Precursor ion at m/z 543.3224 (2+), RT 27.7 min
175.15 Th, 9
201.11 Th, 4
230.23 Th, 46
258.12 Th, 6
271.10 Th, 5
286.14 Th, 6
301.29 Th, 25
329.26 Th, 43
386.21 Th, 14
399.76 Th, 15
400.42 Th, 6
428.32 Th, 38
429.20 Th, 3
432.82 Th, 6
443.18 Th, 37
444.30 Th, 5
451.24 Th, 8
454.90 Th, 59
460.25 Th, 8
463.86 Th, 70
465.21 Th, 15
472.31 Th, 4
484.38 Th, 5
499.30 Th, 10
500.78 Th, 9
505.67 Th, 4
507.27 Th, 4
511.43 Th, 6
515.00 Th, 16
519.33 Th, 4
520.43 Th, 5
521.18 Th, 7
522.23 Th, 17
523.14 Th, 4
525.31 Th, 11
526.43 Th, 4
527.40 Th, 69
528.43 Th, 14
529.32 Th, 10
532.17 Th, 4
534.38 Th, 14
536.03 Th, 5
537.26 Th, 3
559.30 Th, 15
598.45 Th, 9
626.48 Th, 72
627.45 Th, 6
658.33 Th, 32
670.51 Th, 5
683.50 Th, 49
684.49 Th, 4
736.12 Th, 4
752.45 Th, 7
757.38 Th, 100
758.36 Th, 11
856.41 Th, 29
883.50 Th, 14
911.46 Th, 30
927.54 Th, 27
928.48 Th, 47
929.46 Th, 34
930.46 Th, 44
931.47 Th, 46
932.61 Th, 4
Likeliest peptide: (+229.16)-VVVVGC(+125.05)R 99%
Chemical formula: C45[13C]4H85N12[15N]O12S | Calculated mass: 1084.6266 Da | Error: +3.4 ppm | Explained intensity: 50% | Bonds covered: 6 of 6 | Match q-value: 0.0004 | Order not shown by the fragments: none
Fragment annotation: 175.15 = y1, 301.29 = a1, 329.26 = b1, 386.21 = y2-NH3, 400.42 = a2, 428.32 = b2, 429.20 = b2 M+1, 443.18 = y3-NH3, 444.30 = y3-NH3 M+1, 460.25 = y3, 499.30 = a3, 527.40 = b3, 528.43 = b3 M+1, 534.38 = prec-H2O^2, 559.30 = y4, 598.45 = a4, 626.48 = b4, 627.45 = b4 M+1, 658.33 = y5, 683.50 = b5, 684.49 = b5 M+1, 757.38 = y6, 758.36 = y6 M+1, 911.46 = b6

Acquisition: Taxonomy: Mus musculus. Protease: trypsin. Fragment spectra were generated by CID and measured on LTQ Orbitrap Velos. Fragments were measured at unit resolution, so match them within 0.5 m/z.